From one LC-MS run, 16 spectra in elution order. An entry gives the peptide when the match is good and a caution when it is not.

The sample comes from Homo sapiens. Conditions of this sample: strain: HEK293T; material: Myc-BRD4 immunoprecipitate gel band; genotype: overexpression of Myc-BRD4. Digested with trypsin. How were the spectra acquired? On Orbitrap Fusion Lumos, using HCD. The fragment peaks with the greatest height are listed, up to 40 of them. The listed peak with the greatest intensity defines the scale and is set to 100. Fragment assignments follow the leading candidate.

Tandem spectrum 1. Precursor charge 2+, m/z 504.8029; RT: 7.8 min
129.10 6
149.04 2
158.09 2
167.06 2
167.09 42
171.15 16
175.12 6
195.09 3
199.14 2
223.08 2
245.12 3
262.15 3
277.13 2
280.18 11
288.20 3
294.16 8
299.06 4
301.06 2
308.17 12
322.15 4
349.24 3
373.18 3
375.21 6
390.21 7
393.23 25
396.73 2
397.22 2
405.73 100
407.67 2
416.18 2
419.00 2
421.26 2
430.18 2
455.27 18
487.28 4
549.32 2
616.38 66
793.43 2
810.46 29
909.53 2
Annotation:
175.12: y1 +R
262.15: y2 +S
390.21: y3 +Q
616.38: y5 +II
810.46: y6 +H[Carbamidomethyl]
405.73: y6²⁺
909.53: y7 +V
455.27: y7²⁺
199.14: b2 +VV
393.23: b3 +H[Carbamidomethyl]
158.09: y1-NH3
245.12: y2-NH3
373.18: y3-NH3
793.43: y6-NH3
396.73: y6-H2O²⁺
397.22: y6-NH3²⁺
375.21: b3-H2O
171.15: a2
280.18: int. H[Carbamidomethyl]I-CO
294.16: int. VH[Carbamidomethyl]
308.17: int. H[Carbamidomethyl]I
421.26: int. H[Carbamidomethyl]II
549.32: int. H[Carbamidomethyl]IIQ
Best hit: VVH[Carbamidomethyl]IIQSR
How sure: 90%
Alternative assignments: none

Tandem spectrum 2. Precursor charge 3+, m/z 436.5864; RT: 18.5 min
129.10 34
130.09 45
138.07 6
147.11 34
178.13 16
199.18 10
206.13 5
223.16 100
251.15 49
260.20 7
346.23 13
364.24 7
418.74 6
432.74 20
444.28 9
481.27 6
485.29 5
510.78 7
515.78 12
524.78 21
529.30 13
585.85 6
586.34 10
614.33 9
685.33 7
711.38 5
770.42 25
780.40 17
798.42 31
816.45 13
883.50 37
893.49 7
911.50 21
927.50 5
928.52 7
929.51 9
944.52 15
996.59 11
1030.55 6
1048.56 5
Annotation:
147.11: y1 +K
260.20: y2 +L
444.28: y4 +PS
944.52: y8
529.30: y9²⁺ +I
585.85: y10²⁺ +I
251.15: b2 +HI
364.24: b3 +I
432.74: b7²⁺
481.27: b8²⁺ +P
1048.56: b9 +S
524.78: b9²⁺
129.10: y1-H2O
130.09: y1-NH3
927.50: y8-NH3
346.23: b3-H2O
1030.55: b9-H2O
515.78: b9-H2O²⁺
223.16: a2
485.29: int. IQSR
Best hit: HIIQSREPSLK
How sure: 99%
Alternative assignments: none

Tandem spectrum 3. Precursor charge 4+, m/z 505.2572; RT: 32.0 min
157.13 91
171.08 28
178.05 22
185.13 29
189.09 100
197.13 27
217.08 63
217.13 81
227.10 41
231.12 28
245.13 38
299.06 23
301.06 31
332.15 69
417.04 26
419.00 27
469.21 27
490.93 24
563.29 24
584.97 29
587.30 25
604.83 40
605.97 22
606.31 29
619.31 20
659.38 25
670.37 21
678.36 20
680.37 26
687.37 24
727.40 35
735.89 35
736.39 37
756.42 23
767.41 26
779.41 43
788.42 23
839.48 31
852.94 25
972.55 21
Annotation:
332.15: y3 +PES
469.21: y4 +H
587.30: y10²⁺
687.37: y12²⁺ +SL
735.89: y13²⁺ +P
490.93: y13³⁺
779.41: y14²⁺ +S
852.94: y15²⁺ +F
217.08: b2 +SE
678.36: y12-H2O²⁺
189.09: a2
680.37: int. PSLRPE
736.39: y13²⁺ M+1
Best hit: SEPFSPSLRPEPPKHPES
How sure: 90%
Alternative assignments: none

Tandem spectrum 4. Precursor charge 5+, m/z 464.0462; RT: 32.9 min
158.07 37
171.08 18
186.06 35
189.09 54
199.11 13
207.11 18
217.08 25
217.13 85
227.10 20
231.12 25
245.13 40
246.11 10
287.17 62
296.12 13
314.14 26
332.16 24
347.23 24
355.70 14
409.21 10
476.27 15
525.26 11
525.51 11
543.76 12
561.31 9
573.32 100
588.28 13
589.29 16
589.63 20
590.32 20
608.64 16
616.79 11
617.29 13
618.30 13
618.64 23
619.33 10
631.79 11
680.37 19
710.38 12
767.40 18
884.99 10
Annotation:
347.23: y3 +SIK
476.27: y4 +E
573.32: y5 +P
287.17: y5²⁺
710.38: y6 +H
355.70: y6²⁺
884.99: y15²⁺
217.08: b2 +SE
314.14: b3 +P
296.12: b3-H2O
189.09: a2
332.16: int. PFS
680.37: int. PSLRPE
Best hit: SEPFSPSLRPEPPK[Carbamidomethyl]HPESIK
How sure: 20%
Alternative assignments: SEPFSPSLRPE[Carbamidomethyl]PPKHPESIK [15%]

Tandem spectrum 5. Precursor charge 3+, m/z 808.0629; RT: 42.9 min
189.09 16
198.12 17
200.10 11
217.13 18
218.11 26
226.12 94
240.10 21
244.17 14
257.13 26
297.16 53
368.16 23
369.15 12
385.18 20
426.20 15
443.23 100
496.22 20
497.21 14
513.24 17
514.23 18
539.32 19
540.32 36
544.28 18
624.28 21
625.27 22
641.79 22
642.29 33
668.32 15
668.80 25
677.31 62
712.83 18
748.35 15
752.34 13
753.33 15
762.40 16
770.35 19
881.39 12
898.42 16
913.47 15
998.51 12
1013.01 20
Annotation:
218.11: y2 +AQ
443.23: y4 +PQ
544.28: y5 +T
514.23: b4
642.29: b5 +Q
770.35: b6 +Q
898.42: b7 +Q
200.10: y2-H2O
426.20: y4-NH3
240.10: b2-H2O
368.16: b3-H2O
369.15: b3-NH3
496.22: b4-H2O
497.21: b4-NH3
624.28: b5-H2O
625.27: b5-NH3
752.34: b6-H2O
753.33: b6-NH3
881.39: b7-NH3
198.12: int. PQ-CO
226.12: int. PQ
257.13: int. QQ
297.16: int. PQA
385.18: int. QQQ
513.24: int. QQQQ
Best hit: QEQQQQQQQQAAAVAAAATPQAQ
How sure: 90%
Alternative assignments: none

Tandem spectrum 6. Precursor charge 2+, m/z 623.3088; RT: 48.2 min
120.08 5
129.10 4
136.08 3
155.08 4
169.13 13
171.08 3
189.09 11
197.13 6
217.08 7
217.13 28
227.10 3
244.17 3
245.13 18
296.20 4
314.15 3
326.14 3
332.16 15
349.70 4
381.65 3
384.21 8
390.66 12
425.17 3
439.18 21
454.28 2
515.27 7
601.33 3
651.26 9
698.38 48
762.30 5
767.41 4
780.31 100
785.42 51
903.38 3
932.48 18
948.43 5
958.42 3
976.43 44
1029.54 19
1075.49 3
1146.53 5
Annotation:
601.33: y5
698.38: y6 +P
349.70: y6²⁺
785.42: y7 +S
932.48: y8 +F
1029.54: y9 +P
515.27: y9²⁺
217.08: b2 +SE
227.10: y2-H2O
767.41: y7-H2O
384.21: y7-H2O²⁺
189.09: a2
332.16: int. PFS
454.28: int. PSLR
120.08: F immonium
Best hit: SEPFSPSLRPE
How sure: 99%
Alternative assignments: none

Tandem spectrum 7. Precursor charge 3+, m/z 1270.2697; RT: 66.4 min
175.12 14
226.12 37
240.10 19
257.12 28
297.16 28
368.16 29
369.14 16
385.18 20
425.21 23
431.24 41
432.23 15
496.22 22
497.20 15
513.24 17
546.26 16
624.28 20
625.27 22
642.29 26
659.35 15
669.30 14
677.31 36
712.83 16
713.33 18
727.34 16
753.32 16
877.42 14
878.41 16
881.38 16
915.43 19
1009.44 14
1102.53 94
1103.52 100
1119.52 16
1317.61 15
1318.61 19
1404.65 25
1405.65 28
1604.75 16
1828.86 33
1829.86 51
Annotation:
175.12: y1 +R
431.24: y3 +QQ
546.26: y4 +D
659.35: y5 +L
877.42: y7 +SM
1102.53: y9 +PQ
1317.61: y11 +SQ
1404.65: y12 +S
1604.75: y14 +AQ[Deamidated]
1829.86: y16 +PQ
915.43: y16²⁺
642.29: b5
240.10: b2-H2O
368.16: b3-H2O
369.14: b3-NH3
496.22: b4-H2O
497.20: b4-NH3
624.28: b5-H2O
625.27: b5-NH3
753.32: b6-NH3
881.38: b7-NH3
1009.44: b8-NH3
226.12: int. PQ
257.12: int. QQ
297.16: int. PQA
385.18: int. QQQ
513.24: int. QQQQ
1318.61: y11 M+1
1405.65: y12 M+1
Best hit: QEQQQQQQQQAAAVAAAATPQAQ[Deamidated]SSQPQSMLDQQR
How sure: 55%
Alternative assignments: QEQQQQQQQQAAAVAAAATPQ[Deamidated]AQSSQPQSMLDQQR [15%]; QEQQQQQQQQAAAVAAAATPQAQSSQ[Deamidated]PQSMLDQQR [10%]; QEQQQQQQQQAAAVAAAATPQAQSSQPQ[Deamidated]SMLDQQR [5%]

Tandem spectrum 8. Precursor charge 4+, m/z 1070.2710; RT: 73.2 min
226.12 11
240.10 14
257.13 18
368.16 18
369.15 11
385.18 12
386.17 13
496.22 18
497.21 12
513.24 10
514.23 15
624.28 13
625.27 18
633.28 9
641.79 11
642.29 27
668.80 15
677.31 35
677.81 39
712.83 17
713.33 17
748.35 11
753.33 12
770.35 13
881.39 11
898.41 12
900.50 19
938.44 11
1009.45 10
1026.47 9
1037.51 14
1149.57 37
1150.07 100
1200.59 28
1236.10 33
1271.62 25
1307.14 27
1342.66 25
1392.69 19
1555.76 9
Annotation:
900.50: y7
1037.51: y18²⁺
1150.07: y20²⁺ +PQ
1200.59: y21²⁺ +T
1236.10: y22²⁺ +A
1271.62: y23²⁺ +A
1307.14: y24²⁺ +A
1342.66: y25²⁺ +A
386.17: b3 +QEQ
514.23: b4 +Q
642.29: b5 +Q
770.35: b6 +Q
898.41: b7 +Q
1026.47: b8 +Q
1555.76: y13-NH3
240.10: b2-H2O
368.16: b3-H2O
369.15: b3-NH3
496.22: b4-H2O
497.21: b4-NH3
624.28: b5-H2O
625.27: b5-NH3
753.33: b6-NH3
881.39: b7-NH3
226.12: int. PQ
257.13: int. QQ
385.18: int. QQQ
513.24: int. QQQQ
Best hit: QEQQQQQQQQAAAVAAAATPQAQSSQPQ[Deamidated]SMLDQQRELAR
How sure: 50%
Alternative assignments: QEQQQQQQQQAAAVAAAATPQAQSSQPQSMLDQ[Deamidated]QRELAR [10%]; QEQQQQQQQQAAAVAAAATPQAQSSQPQSMLDQQ[Deamidated]RELAR [5%]; QEQQQQQQQQAAAVAAAATPQAQSSQ[Deamidated]PQSMLDQQRELAR [5%]

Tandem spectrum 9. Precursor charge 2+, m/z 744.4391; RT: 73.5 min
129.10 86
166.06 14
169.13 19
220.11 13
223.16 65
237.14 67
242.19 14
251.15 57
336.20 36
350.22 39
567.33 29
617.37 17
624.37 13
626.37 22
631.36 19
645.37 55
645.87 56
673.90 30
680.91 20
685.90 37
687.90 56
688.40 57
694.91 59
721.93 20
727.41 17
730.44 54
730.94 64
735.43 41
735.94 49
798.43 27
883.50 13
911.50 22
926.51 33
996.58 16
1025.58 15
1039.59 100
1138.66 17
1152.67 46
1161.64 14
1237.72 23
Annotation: nothing assigned
Best hit: unassigned

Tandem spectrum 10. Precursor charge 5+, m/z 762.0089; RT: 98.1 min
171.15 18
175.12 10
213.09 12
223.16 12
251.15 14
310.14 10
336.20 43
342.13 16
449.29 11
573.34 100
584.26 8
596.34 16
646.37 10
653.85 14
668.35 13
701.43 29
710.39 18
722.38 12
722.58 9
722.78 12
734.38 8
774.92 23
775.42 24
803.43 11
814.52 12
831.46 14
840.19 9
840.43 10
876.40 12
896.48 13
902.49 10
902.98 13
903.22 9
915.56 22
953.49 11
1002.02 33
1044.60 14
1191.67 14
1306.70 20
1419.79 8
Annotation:
175.12: y1 +R
573.34: y5
701.43: y6 +K
814.52: y7 +L
915.56: y8 +T
1044.60: y9 +E
1191.67: y10 +F
596.34: y10²⁺
1306.70: y11 +D
653.85: y11²⁺
1419.79: y12 +I
710.39: y12²⁺
774.92: y13²⁺ +E
831.46: y14²⁺ +I
953.49: y16²⁺ +DE
1002.02: y17²⁺ +P
668.35: y17³⁺
336.20: b3 +VVH
449.29: b4 +I
171.15: a2
213.09: int. PD
223.16: int. HI-CO
251.15: int. HI
342.13: int. PDE
584.26: int. PDEIE
775.42: y13²⁺ M+1
Best hit: VVHIIQSREPSLKNSNPDEIEIDFETLKPSTLR isolated at M+1
How sure: 30%
Alternative assignments: VVHIIQSREPSLKNSN[Deamidated]PDEIEIDFETLKPSTLR [25%]; VVHIIQSREPSLKN[Deamidated]SNPDEIEIDFETLKPSTLR [20%]; VVHIIQ[Deamidated]SREPSLKNSNPDEIEIDFETLKPSTLR [10%]

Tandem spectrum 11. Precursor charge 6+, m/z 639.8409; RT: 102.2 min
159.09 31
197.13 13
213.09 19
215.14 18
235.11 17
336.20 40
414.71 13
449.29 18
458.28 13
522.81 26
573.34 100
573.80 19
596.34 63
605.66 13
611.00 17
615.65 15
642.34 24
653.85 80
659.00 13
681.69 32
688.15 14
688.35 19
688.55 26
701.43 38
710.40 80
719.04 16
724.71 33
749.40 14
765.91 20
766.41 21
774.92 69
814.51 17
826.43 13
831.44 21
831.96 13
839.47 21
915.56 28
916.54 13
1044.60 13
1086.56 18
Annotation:
573.34: y5
701.43: y6 +K
814.51: y7 +L
915.56: y8 +T
458.28: y8²⁺
1044.60: y9 +E
522.81: y9²⁺
596.34: y10²⁺ +F
653.85: y11²⁺ +D
710.40: y12²⁺ +I
774.92: y13²⁺ +E
336.20: b3 +VVH
449.29: b4 +I
681.69: b18³⁺
1086.56: b19²⁺ +E
724.71: b19³⁺
765.91: y13-H2O²⁺
197.13: int. TL-H2O
213.09: int. N[Deamidated]P
215.14: int. TL
766.41: y13-H2O²⁺ M+1
Best hit: VVHIIQAREPSLRDSN[Deamidated]PEEIEIDFETLKPSTLR isolated at M+1
How sure: 70%
Alternative assignments: VVHIIQ[Deamidated]AREPSLRDSNPEEIEIDFETLKPSTLR isolated at M+1 [20%]

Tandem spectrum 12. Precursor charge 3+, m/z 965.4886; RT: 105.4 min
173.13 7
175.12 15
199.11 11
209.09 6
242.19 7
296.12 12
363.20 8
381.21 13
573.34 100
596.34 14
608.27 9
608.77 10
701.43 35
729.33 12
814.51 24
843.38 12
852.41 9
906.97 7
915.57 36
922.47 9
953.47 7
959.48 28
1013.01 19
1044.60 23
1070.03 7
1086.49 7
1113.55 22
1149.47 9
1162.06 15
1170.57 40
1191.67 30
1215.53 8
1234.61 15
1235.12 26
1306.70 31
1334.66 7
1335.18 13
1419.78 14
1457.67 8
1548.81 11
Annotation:
175.12: y1 +R
573.34: y5
701.43: y6 +K
814.51: y7 +L
915.57: y8 +T
1044.60: y9 +E
1191.67: y10 +F
596.34: y10²⁺
1306.70: y11 +D
1419.78: y12 +I
1548.81: y13 +E
906.97: y15²⁺ +E[Cation:Na]I
1013.01: y17²⁺ +PD
1070.03: y18²⁺ +N
1113.55: y19²⁺ +S
1170.57: y20²⁺ +N
1234.61: y21²⁺ +K
1334.66: y23²⁺ +SL
922.47: y24³⁺ +P
1162.06: y20-NH3²⁺
209.09: b2-H2O
296.12: b3-H2O
852.41: b8-H2O
1215.53: b11-H2O
608.27: b11-H2O²⁺
608.77: b11-NH3²⁺
1457.67: b13-H2O
729.33: b13-H2O²⁺
843.38: b15-H2O²⁺
199.11: a2
959.48: precursor-H2O³⁺
242.19: int. LK
1235.12: y21²⁺ M+1
1335.18: y23²⁺ M+1
Best hit: EPSLKNSNPDEIEIDFETLKPSTLR + a sodium ion in place of a proton (+21.982 Da) (site open)
How sure: 90%
Alternative assignments: none

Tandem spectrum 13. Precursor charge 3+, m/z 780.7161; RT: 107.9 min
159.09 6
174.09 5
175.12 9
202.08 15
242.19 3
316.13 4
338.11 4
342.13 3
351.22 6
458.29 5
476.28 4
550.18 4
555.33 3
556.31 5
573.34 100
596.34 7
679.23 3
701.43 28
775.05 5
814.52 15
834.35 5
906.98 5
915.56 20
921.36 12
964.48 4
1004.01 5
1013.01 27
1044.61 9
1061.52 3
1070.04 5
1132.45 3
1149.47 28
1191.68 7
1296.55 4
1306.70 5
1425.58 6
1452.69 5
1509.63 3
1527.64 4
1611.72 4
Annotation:
175.12: y1 +R
476.28: y4 +STL
573.34: y5 +P
701.43: y6 +K
351.22: y6²⁺
814.52: y7 +L
915.56: y8 +T
458.29: y8²⁺
1044.61: y9 +E
1191.68: y10 +F
596.34: y10²⁺
1306.70: y11 +D
906.98: y15²⁺
964.48: y16²⁺ +D
1013.01: y17²⁺ +P
1070.04: y18²⁺ +N
202.08: b2 +NS
316.13: b3 +N
921.36: b8
1149.47: b10 +ID
1425.58: b12 +FE
555.33: y5-H2O
556.31: y5-NH3
1004.01: y17-H2O²⁺
1061.52: y18-NH3²⁺
1132.45: b10-NH3
174.09: a2
775.05: precursor-NH3³⁺
242.19: int. LK
342.13: int. PDE
Best hit: NSNPDEIEIDFETLKPSTLR + a sodium ion in place of a proton (+21.982 Da) (site open)
How sure: 90%
Alternative assignments: none

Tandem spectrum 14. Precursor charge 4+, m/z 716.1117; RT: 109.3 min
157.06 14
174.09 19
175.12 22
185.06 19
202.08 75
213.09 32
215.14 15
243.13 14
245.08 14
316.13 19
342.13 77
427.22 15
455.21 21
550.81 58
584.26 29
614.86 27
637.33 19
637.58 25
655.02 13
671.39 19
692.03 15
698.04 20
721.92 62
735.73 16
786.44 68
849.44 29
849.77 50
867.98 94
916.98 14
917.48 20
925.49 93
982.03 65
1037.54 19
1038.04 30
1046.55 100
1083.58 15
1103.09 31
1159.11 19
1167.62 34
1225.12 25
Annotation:
175.12: y1 +R
550.81: y9²⁺
614.86: y10²⁺ +K
671.39: y11²⁺ +L
721.92: y12²⁺ +T
786.44: y13²⁺ +E
917.48: y15²⁺ +DF
1083.58: y9-NH3
185.06: b2-H2O
Best hit: DSNPEEIEIDFETLKPSTLRELER isolated at M+1
How sure: 90%
Alternative assignments: none

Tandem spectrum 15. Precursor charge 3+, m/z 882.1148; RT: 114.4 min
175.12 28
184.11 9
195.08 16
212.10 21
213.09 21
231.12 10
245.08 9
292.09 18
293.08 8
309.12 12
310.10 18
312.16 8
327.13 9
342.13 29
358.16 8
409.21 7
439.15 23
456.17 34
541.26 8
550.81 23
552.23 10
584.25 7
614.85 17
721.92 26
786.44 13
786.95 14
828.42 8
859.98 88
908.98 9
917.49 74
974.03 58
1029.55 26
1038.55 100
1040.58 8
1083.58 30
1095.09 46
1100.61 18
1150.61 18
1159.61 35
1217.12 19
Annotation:
175.12: y1 +R
1100.61: y9
550.81: y9²⁺
614.85: y10²⁺ +K
721.92: y12²⁺ +TL
786.44: y13²⁺ +E
859.98: y14²⁺ +F
917.49: y15²⁺ +D
974.03: y16²⁺ +I
1038.55: y17²⁺ +E
1095.09: y18²⁺ +I
1159.61: y19²⁺ +E
1217.12: y20²⁺ +D
212.10: b2 +NP
327.13: b3 +D
456.17: b4 +E
1083.58: y9-NH3
908.98: y15-NH3²⁺
1029.55: y17-H2O²⁺
1150.61: y19-H2O²⁺
195.08: b2-NH3
309.12: b3-H2O
310.10: b3-NH3
439.15: b4-NH3
552.23: b5-NH3
184.11: a2
213.09: int. PD
245.08: int. DE
342.13: int. PDE
358.16: int. DEI
584.25: int. PDEIE
Best hit: NPDEIEIDFETLKPSTLRELER
How sure: 90%
Alternative assignments: none

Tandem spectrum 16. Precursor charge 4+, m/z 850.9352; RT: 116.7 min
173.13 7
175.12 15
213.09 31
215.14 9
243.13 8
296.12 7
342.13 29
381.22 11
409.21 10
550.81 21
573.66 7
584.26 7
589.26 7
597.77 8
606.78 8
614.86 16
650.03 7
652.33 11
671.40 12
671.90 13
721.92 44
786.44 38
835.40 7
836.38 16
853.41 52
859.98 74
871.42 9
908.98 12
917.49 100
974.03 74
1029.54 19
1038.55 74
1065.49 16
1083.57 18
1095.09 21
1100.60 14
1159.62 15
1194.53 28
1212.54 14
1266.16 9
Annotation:
175.12: y1 +R
1100.60: y9
550.81: y9²⁺
614.86: y10²⁺ +K
671.40: y11²⁺ +L
721.92: y12²⁺ +T
786.44: y13²⁺ +E
859.98: y14²⁺ +F
573.66: y14³⁺
917.49: y15²⁺ +D
974.03: y16²⁺ +I
1038.55: y17²⁺ +E
1095.09: y18²⁺ +I
1159.62: y19²⁺ +E
871.42: b8
1212.54: b11 +PDE
606.78: b11²⁺
908.98: y15-NH3²⁺
1029.54: y17-H2O²⁺
296.12: b3-H2O
409.21: b4-H2O
652.33: b6-H2O
853.41: b8-H2O
1065.49: b10-H2O
1194.53: b11-H2O
597.77: b11-H2O²⁺
213.09: int. PD
215.14: int. TL
243.13: int. EI
342.13: int. PDE
584.26: int. PDEIE
671.90: y11²⁺ M+1
Best hit: EPSLKN[Deamidated]SNPDEIEIDFETLKPSTLRELER
How sure: 45%
Alternative assignments: EPSLKNSN[Deamidated]PDEIEIDFETLKPSTLRELER [40%]